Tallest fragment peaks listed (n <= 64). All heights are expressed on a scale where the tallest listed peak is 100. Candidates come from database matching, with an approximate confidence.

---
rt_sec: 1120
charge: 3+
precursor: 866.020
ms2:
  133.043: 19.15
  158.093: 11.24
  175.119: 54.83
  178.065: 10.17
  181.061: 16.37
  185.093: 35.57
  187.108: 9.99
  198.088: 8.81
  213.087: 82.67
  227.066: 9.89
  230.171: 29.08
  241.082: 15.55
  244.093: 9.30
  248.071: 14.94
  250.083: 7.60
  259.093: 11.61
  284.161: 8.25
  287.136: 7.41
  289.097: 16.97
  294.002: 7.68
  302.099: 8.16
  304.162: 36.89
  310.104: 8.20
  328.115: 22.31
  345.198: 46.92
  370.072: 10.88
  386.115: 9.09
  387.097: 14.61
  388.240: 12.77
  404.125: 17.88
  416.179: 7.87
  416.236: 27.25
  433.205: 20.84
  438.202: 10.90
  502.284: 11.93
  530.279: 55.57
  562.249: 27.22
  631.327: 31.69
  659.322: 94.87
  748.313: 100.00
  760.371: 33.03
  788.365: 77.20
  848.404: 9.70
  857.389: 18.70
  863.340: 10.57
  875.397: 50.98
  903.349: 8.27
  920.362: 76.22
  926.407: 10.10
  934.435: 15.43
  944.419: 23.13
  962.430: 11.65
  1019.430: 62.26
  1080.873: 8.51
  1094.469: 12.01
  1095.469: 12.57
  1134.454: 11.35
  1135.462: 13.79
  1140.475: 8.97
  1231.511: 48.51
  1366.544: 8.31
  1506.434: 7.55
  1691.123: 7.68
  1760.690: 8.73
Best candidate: [TMT6plex]-DANEESSC[Carbamidomethyl]QDPDVGDGEEEER (confidence 99%)
Molecular formula: C97[13C]4H155N28[15N]O49S
Theoretical neutral mass: 2595.0354 Da
Bond coverage: 17 of 20
Stretches of unproven order: C8-D10, G16-E17
Peak annotations:
Imm-C(cam)	133.043
y1-NH3	158.093
y1	175.119
int(DP-CO)	185.093
int(DP)	213.087
tag ion	230.171
int(EE-H2O)	241.082
int(NE)	244.093
int(SC[Carbamidomethyl])	248.071
int(EE)	259.093
y2-NH3	287.136
int(C[Carbamidomethyl]Q)	289.097
int(DGE)	302.099
y2	304.162
int(DPD)	328.115
b1	345.198
a2	388.240
int(C[Carbamidomethyl]QD)	404.125
y3-NH3	416.179
b2	416.236
y3	433.205
a3	502.284
b3	530.279
y4	562.249
a4	631.327
b4	659.322
y6	748.313
a5	760.371
b5	788.365
b6-H2O	857.389
y7	863.340
b6	875.397
y8	920.362
a7	934.435
b7-H2O	944.419
b7	962.430
y9	1019.430
y10	1134.454
y10 isotope	1135.462
y11	1231.511

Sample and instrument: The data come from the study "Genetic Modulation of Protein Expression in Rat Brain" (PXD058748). The sample derives from Rattus norvegicus. The sample: material: whole brain. Proteolytic enzyme: trypsin. Which instrument and fragmentation? Orbitrap Fusion and HCD.